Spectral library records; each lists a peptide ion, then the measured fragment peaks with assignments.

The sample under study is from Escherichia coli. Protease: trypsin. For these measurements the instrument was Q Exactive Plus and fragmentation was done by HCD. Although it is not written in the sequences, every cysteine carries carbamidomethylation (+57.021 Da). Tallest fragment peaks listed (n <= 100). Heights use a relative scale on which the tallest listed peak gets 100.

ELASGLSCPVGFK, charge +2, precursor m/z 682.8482
[96.819, 8];[101.071, 8];[102.055, 7] a1;
[107.167, 3];[110.072, 10];[113.071, 3];
[120.081, 16] immonium F;[129.066, 3];[129.103, 29] y1-18;
[130.087, 10] y1-17;[131.081, 11] AS-28 internal;[136.075, 12];
[141.066, 9] AS-18 internal;[147.113, 24] y1;[157.133, 23] LA-28 internal;
[159.076, 11] AS internal;[169.134, 4] PV-28 internal;[175.119, 10];
[180.102, 10];[183.113, 3] LS-18 internal;[185.128, 23] LA internal;
[185.165, 2];[186.123, 3];[197.128, 24] PV internal;
[198.087, 7] ASG-18 internal;[199.180, 4];[200.140, 2];
[201.087, 7];[201.123, 17] LS internal;[213.160, 3];
[215.139, 100] a2;[216.097, 4] ASG internal;[225.123, 15] b2-18;
[227.068, 3];[229.118, 12];[230.149, 3];
[242.150, 2];[243.134, 54] b2;[244.093, 9];
[246.182, 3];[256.166, 3];[261.126, 4];
[268.166, 15];[294.180, 3] y2;[296.161, 20] b3-18;
[297.157, 2];[301.187, 3];[308.288, 2];
[314.172, 15] b3;[327.167, 3];[351.203, 27] y3;
[357.159, 2] CPV internal;[358.162, 3];[359.174, 3];
[365.182, 8];[369.176, 3];[383.192, 11] b4-18;
[401.206, 3] b4;[422.202, 22];[440.213, 15] b5-18;
[458.225, 2] b5;[474.236, 3] y9-17(2+);[476.245, 2];
[494.269, 3];[526.270, 2] y10(2+);[547.247, 3];
[547.324, 47] y5;[553.291, 7] b6-18;[605.296, 3];
[664.309, 3];[664.820, 2];[665.327, 4];
[673.840, 4] parent-18(2+);[707.353, 24] y6;[710.340, 3];
[776.362, 3];[787.364, 2];[791.356, 4];
[793.356, 3];[794.385, 93] y7;[806.433, 4];
[817.917, 3];[823.409, 2];[864.410, 3];
[867.451, 3];[890.446, 8] y8-17;[899.920, 2];
[907.471, 19] y8;[908.461, 4];[931.965, 3];
[949.484, 4];[964.490, 53] y9;[967.479, 6];
[1033.500, 2] y10-18;[1051.522, 57] y10;[1076.493, 2];
[1104.533, 3];[1120.568, 3];[1122.557, 46] y11;
[1290.637, 10]
Match probability: 0.99

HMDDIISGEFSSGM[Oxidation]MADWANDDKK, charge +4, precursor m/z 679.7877
[187.071, 10];[197.128, 7];[201.123, 15];
[215.140, 26];[225.124, 9];[228.135, 9];
[229.119, 10];[233.130, 13];[242.151, 13];
[243.134, 10];[247.871, 7];[261.125, 10];
[262.150, 10];[272.172, 30];[274.104, 28] SGE internal;
[274.189, 7];[275.208, 16] y2;[276.702, 8];
[286.138, 14];[390.236, 14] y3;[399.224, 7];
[405.678, 10];[436.184, 29];[489.212, 6];
[499.162, 32] b4;[515.155, 14];[521.272, 9];
[548.264, 11];[549.269, 34];[584.252, 11] a5;
[612.243, 100] b5;[628.239, 75];[640.320, 10];
[662.354, 9];[670.856, 8];[690.347, 31] y6;
[706.355, 28];[716.387, 9];[725.326, 13] b6;
[741.323, 30];[745.432, 20];[763.870, 16];
[768.434, 16];[786.328, 28] y14(2+);[820.415, 16];
[848.893, 11];[852.367, 9];[874.462, 9];
[876.420, 39] y7;[886.507, 13];[991.456, 10] y8;
[998.420, 11] b9;[1062.489, 40] y9;[1117.557, 11];
[1148.550, 11];[1158.550, 12];[1193.531, 31] y10;
[1431.757, 8]
Match probability: 0.90
Alternatives: HMDDIISGEFSSGMM[Oxidation]ADWANDDKK, 0.05

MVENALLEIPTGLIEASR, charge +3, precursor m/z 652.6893
[136.075, 5];[143.117, 3] GL-28 internal;[147.076, 3];
[147.112, 3];[158.099, 4];[171.112, 11] GL internal;
[173.092, 3] EA-28 internal;[175.120, 5] y1;[181.097, 2] PT-18 internal;
[185.092, 3];[187.071, 4];[197.128, 3];
[199.108, 8] PT internal;[199.180, 2] LL-28 internal;[201.086, 7] EA internal;
[203.121, 18] a2;[215.138, 6] LE-28 internal;[227.175, 2] LL internal;
[229.118, 3] VE internal;[231.115, 6] b2;[233.165, 6];
[238.117, 6] PTG-18 internal;[243.133, 11] LE internal;[244.129, 20];
[246.155, 9];[256.129, 6] PTG internal;[261.159, 4];
[262.151, 3] y2;[297.119, 3] ENA-18 internal;[298.176, 2];
[299.170, 5] NAL internal;[300.155, 4];[301.187, 17];
[315.128, 5] ENA internal;[333.187, 10] y3;[341.218, 7];
[355.070, 4];[356.217, 5] LLE internal;[360.160, 3] b3;
[369.213, 6] IPTG internal;[386.206, 3];[388.219, 2];
[392.197, 3];[410.205, 3];[411.189, 4];
[428.213, 5] ENAL internal;[445.242, 7];[458.235, 8];
[462.228, 18] y4;[463.264, 4];[472.263, 37] y9(2+);
[482.299, 2] PTGLI internal;[491.264, 2];[523.285, 3];
[524.271, 5];[527.282, 3];[528.211, 2] b5-17;
[541.298, 5];[545.237, 11] b5;[546.294, 10];
[571.318, 3];[575.313, 24] y5;[611.337, 2] PTGLIE internal;
[613.301, 4];[630.327, 3] a6;[641.289, 6] b6-17;
[643.372, 3];[658.320, 16] b6;[670.343, 3];
[672.344, 3];[675.346, 3];[688.403, 5] y6;
[693.353, 14];[720.374, 3];[745.417, 28] y7;
[754.375, 10] b7-17;[755.389, 3];[769.397, 4];
[770.342, 3];[771.406, 9] b7;[787.366, 3];
[792.419, 7];[816.518, 3];[842.446, 3];
[846.465, 25] y8;[856.450, 10];[867.444, 4];
[883.420, 10] b8-17;[900.446, 11] b8;[921.457, 4];
[925.509, 20] y9-18;[943.517, 100] y9;[988.603, 3];
[992.507, 6];[1013.535, 3] b9;[1014.526, 3];
[1056.602, 3] y10;[1166.582, 3];[1167.626, 3] y11-18;
[1185.638, 3] y11
Match probability: 0.99

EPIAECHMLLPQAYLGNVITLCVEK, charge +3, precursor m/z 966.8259
[213.160, 44] VI internal;[226.118, 55] PQ internal;[247.298, 5];
[258.144, 5] y2-18;[276.158, 7] y2;[297.156, 82] PQA internal;
[318.149, 9];[325.187, 4];[326.244, 9];
[339.201, 6] LPQ internal;[348.199, 4];[384.224, 5] LGNV internal;
[431.235, 5];[432.226, 11];[433.219, 5];
[460.221, 26] PQAY internal;[492.244, 7];[494.230, 5];
[535.251, 34] y4;[545.307, 5];[573.298, 10];
[648.342, 19] y5;[710.347, 20] b12(2+);[736.856, 19] b13-18(2+);
[745.858, 19] b13(2+);[749.386, 50] y6;[750.398, 6];
[824.416, 5];[826.401, 6];[827.400, 7] b14(2+);
[843.448, 7];[852.953, 19] y15(2+);[855.398, 9];
[856.420, 5];[862.474, 75] y7;[918.494, 7];
[950.392, 21] b8-18;[958.102, 5];[961.534, 11] y8;
[969.474, 7] b17(2+);[996.477, 8];[1052.061, 5];
[1063.474, 28] b9-18;[1065.517, 8];[1073.584, 6];
[1075.571, 24] y9;[1081.478, 21] b9;[1108.573, 10];
[1132.604, 93] y10;[1176.555, 100] b10-18;[1194.570, 74] b10;
[1206.611, 26];[1245.692, 34] y11;[1251.131, 10];
[1251.646, 21];[1287.177, 9];[1288.656, 11];
[1289.641, 8];[1321.634, 26];[1343.205, 9];
[1408.748, 25] y12;[1420.693, 9];[1477.718, 19];
[1479.790, 18] y13;[1501.793, 9];[1502.792, 20];
[1705.871, 7]
Match probability: 0.99

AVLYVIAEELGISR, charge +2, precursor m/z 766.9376
[109.722, 3];[109.729, 6];[110.072, 2];
[120.081, 13];[129.103, 9];[130.050, 2];
[136.076, 20] immonium Y;[143.118, 24] a2;[147.113, 3];
[157.134, 11] IA-28 internal;[171.112, 44] b2;[171.126, 2];
[173.092, 2] AE-28 internal;[173.129, 3] IS-28 internal;[175.119, 20] y1;
[185.130, 4] IA internal;[185.166, 7] VL-28 internal;[187.108, 2];
[200.140, 8];[201.088, 7] AE internal;[201.123, 3] IS internal;
[213.159, 6] VL internal;[215.139, 3] EL-28 internal;[217.083, 3];
[227.175, 3];[228.135, 3];[232.142, 3];
[235.090, 2];[235.145, 8] YV-28 internal;[239.176, 10];
[243.134, 4] EL internal;[249.159, 18] LY-28 internal;[262.151, 19] y2;
[263.140, 9] YV internal;[270.182, 2];[272.125, 2];
[277.154, 22] LY internal;[284.196, 67] b3;[284.227, 2];
[289.156, 2];[331.204, 3];[334.179, 7];
[338.184, 3];[338.246, 3];[349.190, 2];
[358.215, 3];[375.236, 13] y3;[376.223, 21] VLY internal;
[383.266, 4];[391.234, 20];[402.240, 4];
[419.266, 17] a4;[432.259, 30] y4;[433.251, 11];
[447.259, 46] b4;[459.227, 2];[475.297, 3];
[501.309, 8];[518.332, 11] a5;[523.257, 2];
[532.344, 2];[545.341, 18] y5;[546.330, 28] b5;
[560.344, 8];[595.326, 3];[612.142, 3];
[615.310, 2];[617.365, 2];[659.413, 7] b6;
[663.304, 3];[674.389, 18] y6;[675.384, 2];
[679.313, 3];[690.678, 2];[712.396, 3];
[714.383, 7];[730.449, 2] b7;[749.412, 3];
[755.315, 3];[771.401, 3];[779.387, 3];
[785.400, 2];[803.422, 38] y7;[820.414, 3];
[827.467, 3];[840.413, 2];[874.461, 83] y8;
[933.498, 3];[944.505, 3];[946.315, 2];
[987.545, 100] y9;[1006.491, 3];[1039.551, 2];
[1061.389, 3];[1067.546, 3];[1070.549, 3];
[1080.566, 3];[1086.615, 53] y10;[1249.683, 25] y11;
[1362.752, 8] y12
Match probability: 0.99